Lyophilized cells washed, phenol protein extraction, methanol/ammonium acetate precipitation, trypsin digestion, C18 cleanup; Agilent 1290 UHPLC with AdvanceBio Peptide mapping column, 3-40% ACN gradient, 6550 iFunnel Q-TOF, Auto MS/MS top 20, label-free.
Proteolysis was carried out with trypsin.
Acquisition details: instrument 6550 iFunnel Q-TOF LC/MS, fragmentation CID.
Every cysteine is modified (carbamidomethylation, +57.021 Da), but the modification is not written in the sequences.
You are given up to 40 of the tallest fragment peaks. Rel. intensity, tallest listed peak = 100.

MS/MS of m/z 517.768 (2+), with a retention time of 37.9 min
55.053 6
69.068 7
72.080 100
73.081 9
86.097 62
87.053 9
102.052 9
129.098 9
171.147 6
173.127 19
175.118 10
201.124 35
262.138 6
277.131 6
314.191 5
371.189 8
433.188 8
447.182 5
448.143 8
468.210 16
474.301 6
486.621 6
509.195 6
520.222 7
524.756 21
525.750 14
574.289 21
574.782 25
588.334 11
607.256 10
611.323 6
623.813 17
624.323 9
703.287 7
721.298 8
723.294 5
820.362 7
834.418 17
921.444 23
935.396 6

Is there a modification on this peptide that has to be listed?
No, none to report.

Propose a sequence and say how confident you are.
ISDMNSLVR
Confidence: 98%
Close rivals: n/a

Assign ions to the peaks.
imm V at 72.080; imm L/I at 86.097; a(2) at 173.127; y(1) at 175.118; b(2) at 201.124; y(4) at 474.301; y(7) at 834.418; y(8) at 921.444

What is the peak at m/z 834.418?
It is y(7) at m/z 834.418: the last 7 residues (DMNSLVR), charge 1+.

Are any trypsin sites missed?
Missed cleavages: none.

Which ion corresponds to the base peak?
m/z: 72.080 | Ion: imm V | Description: the immonium ion of valine

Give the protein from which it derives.
Chaperonin CPN60-like 2 (L484_005105, W9SI39, Morus notabilis), residues 212 to 220.